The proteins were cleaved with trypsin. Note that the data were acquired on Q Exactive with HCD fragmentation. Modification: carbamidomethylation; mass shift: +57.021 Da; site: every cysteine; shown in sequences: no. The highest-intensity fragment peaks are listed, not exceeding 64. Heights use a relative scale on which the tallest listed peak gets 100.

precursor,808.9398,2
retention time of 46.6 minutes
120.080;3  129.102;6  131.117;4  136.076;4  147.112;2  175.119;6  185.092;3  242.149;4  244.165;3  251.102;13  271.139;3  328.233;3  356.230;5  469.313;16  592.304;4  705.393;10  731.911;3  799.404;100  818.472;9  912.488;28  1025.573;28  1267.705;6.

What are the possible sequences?
- SYVK[GG]LIPGNEVQR, probability 99%

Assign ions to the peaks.
- Imm-Y, 136.076
- y1, 175.119
- b2, 251.102
- internal K[GG]L-CO, 328.233
- internal K[GG]L, 356.230
- internal K[GG]LI, 469.313
- b4, 592.304
- b5, 705.393
- y7, 799.404
- b6, 818.472
- y8, 912.488
- y9, 1025.573
- y10, 1267.705

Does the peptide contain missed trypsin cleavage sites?
None were missed.

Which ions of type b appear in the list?
b2, b4, b5 and b6.